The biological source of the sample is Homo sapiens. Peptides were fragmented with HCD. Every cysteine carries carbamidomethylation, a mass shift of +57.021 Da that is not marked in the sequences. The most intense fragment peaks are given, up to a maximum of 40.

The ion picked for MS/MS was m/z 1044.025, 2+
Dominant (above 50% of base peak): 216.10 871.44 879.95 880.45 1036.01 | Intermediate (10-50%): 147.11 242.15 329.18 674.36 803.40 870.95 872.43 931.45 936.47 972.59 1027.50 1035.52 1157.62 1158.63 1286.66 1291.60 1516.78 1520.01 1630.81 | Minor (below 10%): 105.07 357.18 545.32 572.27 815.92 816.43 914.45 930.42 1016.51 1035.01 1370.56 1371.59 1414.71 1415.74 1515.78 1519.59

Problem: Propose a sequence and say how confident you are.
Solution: SQLQDTQELLQEENRQK (99%)

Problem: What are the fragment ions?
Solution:
mz,ion
147.11,y1
545.32,y4
674.36,y5
803.40,y6
931.45,y7
1157.62,y9
1286.66,y10
1414.71,y11
1515.78,y12
1630.81,y13
815.92,y13^2+
936.47,y15^2+
216.10,b2
329.18,b3
572.27,b5
930.42,b8
914.45,y7-17
1027.50,y8-17
1035.01,p-18^2+
1035.52,p-17^2+
242.15,int QL
357.18,int LQD
1158.63,y9 isotope

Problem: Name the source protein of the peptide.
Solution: Myosin-9 (MYH9, P35579), residues 1308 to 1324.

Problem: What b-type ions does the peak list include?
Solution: b2, b3, b5 and b8.

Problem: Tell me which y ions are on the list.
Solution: y1, y4, y5, y6, y7, y9, y10, y11, y12, y13 and y15.